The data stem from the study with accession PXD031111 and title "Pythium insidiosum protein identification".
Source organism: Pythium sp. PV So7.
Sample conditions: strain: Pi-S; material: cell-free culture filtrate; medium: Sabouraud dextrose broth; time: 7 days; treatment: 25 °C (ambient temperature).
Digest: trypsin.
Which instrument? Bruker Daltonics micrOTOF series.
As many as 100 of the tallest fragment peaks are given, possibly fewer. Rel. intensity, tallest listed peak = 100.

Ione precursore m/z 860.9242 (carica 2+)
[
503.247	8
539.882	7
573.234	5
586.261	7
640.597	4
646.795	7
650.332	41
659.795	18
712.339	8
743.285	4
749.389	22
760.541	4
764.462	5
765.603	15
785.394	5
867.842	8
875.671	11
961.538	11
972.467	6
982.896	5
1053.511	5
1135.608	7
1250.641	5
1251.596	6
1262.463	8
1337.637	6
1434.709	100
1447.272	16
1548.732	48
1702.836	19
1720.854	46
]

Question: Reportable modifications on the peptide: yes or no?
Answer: Yes, list propionamide on C7.

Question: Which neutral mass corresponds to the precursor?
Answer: (m/z − 1.00728) × 2 = 1719.834 Da.

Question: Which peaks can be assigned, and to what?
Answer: 503.247 y4+, 650.332 y5+ +F, 749.389 y6+ +V, 961.538 y8+ +VL, 1135.608 y9+ +C[Propionamide], 1250.641 y10+ +D, 1337.637 y11+ +S, 1434.709 y12+ +P, 1548.732 y13+ +N, 1053.511 b10-H2O+

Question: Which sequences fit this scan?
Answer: ATNPSDC[Propionamide]VLVFNDVR [probable]

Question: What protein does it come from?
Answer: Elicitin (ELI025, A0A0E4BYN6, Pythium insidiosum), residues 85 to 99.

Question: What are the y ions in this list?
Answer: y4, y5, y6, y8, y9, y10, y11, y12 and y13.

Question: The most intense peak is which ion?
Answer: Peak m/z 1434.709 -> y12+: the last 12 residues (PSDCVLVFNDVR), charge 1+.